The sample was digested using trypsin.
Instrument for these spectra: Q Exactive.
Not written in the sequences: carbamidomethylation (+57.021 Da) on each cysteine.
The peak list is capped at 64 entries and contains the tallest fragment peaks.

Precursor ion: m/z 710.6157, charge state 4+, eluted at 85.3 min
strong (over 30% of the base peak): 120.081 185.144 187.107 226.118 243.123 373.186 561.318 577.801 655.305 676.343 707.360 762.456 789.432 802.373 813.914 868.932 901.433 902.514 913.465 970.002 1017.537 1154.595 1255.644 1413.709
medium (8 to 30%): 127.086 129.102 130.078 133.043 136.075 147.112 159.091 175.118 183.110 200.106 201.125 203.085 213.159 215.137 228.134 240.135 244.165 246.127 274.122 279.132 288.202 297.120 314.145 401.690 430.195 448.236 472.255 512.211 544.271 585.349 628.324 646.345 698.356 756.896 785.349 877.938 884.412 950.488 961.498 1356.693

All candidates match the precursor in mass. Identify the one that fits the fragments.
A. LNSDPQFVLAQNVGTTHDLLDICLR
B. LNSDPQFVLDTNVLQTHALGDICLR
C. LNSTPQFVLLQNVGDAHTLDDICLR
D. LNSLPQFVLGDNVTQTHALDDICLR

Answer: A, LNSDPQFVLAQNVGTTHDLLDICLR.

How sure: high, 99%
Fragment assignments: 120.081 [F immonium] | 561.318 [y(4)] | 802.373 [b(7)] | 707.360 [y(12)²⁺] | 1017.537 [y(8)] | 868.932 [y(15)-H2O²⁺] | 1413.709 [y(12)] | 655.305 [b(6)] | 226.118 [internal PQ] | 676.343 [y(5)] | 902.514 [y(7)] | 970.002 [y(17)²⁺] | 1154.595 [y(9)] | 789.432 [y(6)] | 913.465 [y(16)²⁺] | 813.914 [y(14)²⁺] | 901.433 [b(8)] | 577.801 [y(9)²⁺] | 373.186 [internal PQF] | 1255.644 [y(10)] | 228.134 [b(2)] | 175.118 [y(1)] | 884.412 [b(8)-NH3] | 430.195 [b(4)] | 448.236 [y(3)] | 756.896 [y(13)²⁺] | 698.356 [y(12)-H2O²⁺] | 1356.693 [y(11)] | 961.498 [y(17)-NH3²⁺] | 877.938 [y(15)²⁺] | 314.145 [internal AQN] | 785.349 [b(7)-NH3] | 472.255 [internal PQFV] | 628.324 [y(10)²⁺] | 246.127 [internal IC-CO] | 213.159 [internal VL] | 288.202 [y(2)] | 133.043 [C(cam) immonium] | 274.122 [internal IC]